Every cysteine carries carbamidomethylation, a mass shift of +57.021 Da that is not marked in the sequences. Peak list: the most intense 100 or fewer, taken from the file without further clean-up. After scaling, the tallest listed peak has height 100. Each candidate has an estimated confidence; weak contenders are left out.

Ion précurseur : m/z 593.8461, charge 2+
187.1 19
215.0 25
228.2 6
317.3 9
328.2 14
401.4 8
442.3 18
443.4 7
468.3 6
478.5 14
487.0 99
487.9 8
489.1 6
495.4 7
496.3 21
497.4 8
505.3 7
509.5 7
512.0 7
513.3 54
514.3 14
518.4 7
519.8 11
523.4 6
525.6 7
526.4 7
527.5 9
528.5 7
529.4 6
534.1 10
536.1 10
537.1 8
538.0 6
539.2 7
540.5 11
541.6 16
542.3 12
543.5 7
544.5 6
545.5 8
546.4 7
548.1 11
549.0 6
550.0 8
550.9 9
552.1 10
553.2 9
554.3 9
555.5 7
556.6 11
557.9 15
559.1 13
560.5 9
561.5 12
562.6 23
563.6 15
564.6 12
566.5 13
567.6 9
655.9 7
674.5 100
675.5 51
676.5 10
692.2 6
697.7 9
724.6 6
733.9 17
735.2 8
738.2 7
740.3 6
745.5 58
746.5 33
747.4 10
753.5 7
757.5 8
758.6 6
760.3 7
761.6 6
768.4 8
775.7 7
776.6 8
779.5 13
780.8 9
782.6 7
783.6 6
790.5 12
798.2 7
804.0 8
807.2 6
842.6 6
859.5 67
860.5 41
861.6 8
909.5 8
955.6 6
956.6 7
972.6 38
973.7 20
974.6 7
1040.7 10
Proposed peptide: VDLNAPFIVAK - 99%
Mods: none
Precursor mass error: +1.6 ppm
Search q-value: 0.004
Specificity: one end was not made by the enzyme
Annotation:
y3: 317.3
y6: 674.5
y7: 745.5
y8: 859.5
y9: 972.6
y9++: 487.0
b2: 215.0
b3: 328.2
b4: 442.3
b5: 513.3
b7: 757.5
b10: 1040.7
y9-NH3: 955.6
b5-NH3: 496.3
b7-NH3: 740.3
a2: 187.1
b4 isotope: 443.4
b5-NH3 isotope: 497.4
b5 isotope: 514.3
y6 isotope: 675.5
y7 isotope: 746.5
y8 isotope: 860.5
y9 isotope: 973.7

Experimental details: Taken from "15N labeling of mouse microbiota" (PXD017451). Sample conditions: organism: Mus musculus gut microbiota; material: stool; treatment: 15N-labelled diet; mixture: labelled sample plus unlabelled day 0 reference. Protease: trypsin. Acquisition details: instrument LTQ Orbitrap Elite, fragmentation CID. Fragment masses are of low resolution, good to about 0.5 m/z.